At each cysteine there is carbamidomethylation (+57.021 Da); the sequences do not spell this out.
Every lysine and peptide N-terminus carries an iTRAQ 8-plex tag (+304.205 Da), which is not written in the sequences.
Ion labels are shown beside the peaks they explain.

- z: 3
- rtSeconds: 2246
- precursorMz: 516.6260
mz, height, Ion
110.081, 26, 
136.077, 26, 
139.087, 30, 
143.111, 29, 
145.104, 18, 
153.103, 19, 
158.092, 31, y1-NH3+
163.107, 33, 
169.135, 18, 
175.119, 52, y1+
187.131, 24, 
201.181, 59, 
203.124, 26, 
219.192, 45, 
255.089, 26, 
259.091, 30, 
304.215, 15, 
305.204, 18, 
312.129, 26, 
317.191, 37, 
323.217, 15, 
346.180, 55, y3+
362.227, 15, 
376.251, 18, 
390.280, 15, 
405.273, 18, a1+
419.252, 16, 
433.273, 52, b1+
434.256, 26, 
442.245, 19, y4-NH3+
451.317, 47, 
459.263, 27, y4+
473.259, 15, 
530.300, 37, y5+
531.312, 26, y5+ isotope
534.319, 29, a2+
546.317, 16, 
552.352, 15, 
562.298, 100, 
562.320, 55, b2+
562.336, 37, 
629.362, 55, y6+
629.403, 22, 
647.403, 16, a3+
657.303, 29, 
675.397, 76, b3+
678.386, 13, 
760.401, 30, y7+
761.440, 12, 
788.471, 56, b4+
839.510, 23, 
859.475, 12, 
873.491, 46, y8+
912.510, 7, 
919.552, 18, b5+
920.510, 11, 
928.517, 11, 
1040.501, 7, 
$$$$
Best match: QEILMVAIGNR
Confidence: confident
Molecular formula: C60[13C]7H118N19[15N]O19S
Calculated monoisotopic mass: 1546.8808 Da
Error: -15.9 ppm
Intensity explained: 41%
Residues the ladder does not order: G9-N10

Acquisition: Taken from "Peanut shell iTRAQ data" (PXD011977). The analysed material came from Arachis hypogaea. The enzyme used for digestion was trypsin. Mass spectrometer used: TripleTOF 5600.